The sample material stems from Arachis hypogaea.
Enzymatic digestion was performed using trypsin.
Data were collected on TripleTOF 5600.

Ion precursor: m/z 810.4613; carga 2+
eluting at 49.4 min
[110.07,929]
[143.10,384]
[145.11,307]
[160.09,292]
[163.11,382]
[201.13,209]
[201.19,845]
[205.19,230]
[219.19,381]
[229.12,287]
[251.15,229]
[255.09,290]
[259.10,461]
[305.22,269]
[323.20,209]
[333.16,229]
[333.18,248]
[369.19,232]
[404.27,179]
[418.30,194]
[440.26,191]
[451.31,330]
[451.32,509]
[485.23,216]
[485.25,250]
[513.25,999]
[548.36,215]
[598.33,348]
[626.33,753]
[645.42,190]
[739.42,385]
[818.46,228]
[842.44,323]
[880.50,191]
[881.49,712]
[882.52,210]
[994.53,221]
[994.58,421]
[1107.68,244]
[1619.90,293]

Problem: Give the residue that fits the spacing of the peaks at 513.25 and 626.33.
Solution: The gap is 113.08, which matches leucine or isoleucine (L/I), residue mass 113.08.

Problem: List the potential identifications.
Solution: DLFHLLPDAFK(itraq8)
How sure: very high

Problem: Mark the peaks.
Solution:
| m/z | ion |
|---|---|
| 110.07 | imm H |
| 229.12 | b2 |
| 305.22 | whole tag |
| 451.32 | y1 |
| 485.25 | a4 |
| 513.25 | b4 |
| 626.33 | b5 |
| 739.42 | b6 |
| 818.46 | b7-H2O |
| 881.49 | y5 |
| 994.58 | y6 |
| 1107.68 | y7 |

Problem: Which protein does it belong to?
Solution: Ketol-acid reductoisomerase, chloroplastic (Ahy_A08g039902, A0A445BXM8), residues 110 to 120 (other genes whose proteins hold it: 3).

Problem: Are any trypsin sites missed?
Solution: Zero.

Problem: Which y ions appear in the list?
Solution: y1, y5, y6 and y7.

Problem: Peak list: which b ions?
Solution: b2, b4, b5 and b6.